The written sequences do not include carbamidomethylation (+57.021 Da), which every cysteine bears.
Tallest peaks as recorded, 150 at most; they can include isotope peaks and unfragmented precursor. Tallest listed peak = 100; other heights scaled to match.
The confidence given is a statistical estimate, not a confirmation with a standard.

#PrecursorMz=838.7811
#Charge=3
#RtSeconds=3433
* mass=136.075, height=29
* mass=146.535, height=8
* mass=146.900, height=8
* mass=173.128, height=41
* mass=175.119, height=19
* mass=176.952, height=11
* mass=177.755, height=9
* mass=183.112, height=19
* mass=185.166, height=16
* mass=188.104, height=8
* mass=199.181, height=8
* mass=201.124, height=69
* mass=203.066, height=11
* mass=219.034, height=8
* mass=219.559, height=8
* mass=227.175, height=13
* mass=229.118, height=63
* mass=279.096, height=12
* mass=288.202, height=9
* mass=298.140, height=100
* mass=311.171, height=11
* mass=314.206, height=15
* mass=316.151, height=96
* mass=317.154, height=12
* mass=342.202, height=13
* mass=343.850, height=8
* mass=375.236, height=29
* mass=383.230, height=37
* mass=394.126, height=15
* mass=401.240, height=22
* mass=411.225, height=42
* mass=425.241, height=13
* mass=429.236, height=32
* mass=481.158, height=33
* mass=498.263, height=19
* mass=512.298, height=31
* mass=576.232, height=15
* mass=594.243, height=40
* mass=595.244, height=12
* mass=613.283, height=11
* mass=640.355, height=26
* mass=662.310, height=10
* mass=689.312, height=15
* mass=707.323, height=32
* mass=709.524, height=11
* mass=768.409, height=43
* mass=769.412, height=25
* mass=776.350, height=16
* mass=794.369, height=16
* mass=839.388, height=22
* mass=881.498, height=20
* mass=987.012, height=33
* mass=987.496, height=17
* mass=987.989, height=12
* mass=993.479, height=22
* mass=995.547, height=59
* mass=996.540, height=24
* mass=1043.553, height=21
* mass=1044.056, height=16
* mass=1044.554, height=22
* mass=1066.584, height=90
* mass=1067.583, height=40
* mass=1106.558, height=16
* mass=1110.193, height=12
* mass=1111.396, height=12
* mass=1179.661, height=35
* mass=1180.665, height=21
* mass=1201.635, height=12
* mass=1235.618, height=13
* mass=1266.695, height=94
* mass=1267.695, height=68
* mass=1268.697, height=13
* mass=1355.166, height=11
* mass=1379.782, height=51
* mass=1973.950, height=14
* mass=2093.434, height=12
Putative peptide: LDSLLSDYDILSLANIQQHSIR
Posterior probability: 0.99
Monoisotopic mass: 2513.3126 Da
Intensity explained: 69%
Bond coverage: 16 of 21
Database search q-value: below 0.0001
Taxon: Mus musculus
Measured neutral mass: 2513.321 Da
Residues whose order the peaks leave open: L1-D2, S6-I10
Peak annotations: 175.119 y1, 288.202 y2, 375.236 y3, 512.298 y4, 640.355 y5, 768.409 y6, 881.498 y7, 995.547 y8, 1066.584 y9, 1179.661 y10, 1266.695 y11, 1379.782 y12, 987.012 y17 2+, 1043.553 y18 2+, 229.118 b2, 316.151 b3, 429.236 b4, 298.140 b3-H2O, 411.225 b4-H2O, 201.124 a2, 401.240 a4, 199.181 int LL-CO, 203.066 int DS, 227.175 int LL, 314.206 int SLL, 342.202 int DIL, 394.126 int DYD, 481.158 int SDYD, 136.075 immonium Y, 317.154 b3 13C, 769.412 y6 13C, 1044.056 y18 2+ 13C, 1044.554 y18 2+ 13C2, 1067.583 y9 13C, 1180.665 y10 13C, 1267.695 y11 13C, 1268.697 y11 13C2

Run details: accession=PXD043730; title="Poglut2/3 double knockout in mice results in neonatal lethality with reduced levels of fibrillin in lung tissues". Source species: Mus musculus. Digestion of the proteins employed trypsin. Spectra from Q Exactive, fragmentation method HCD.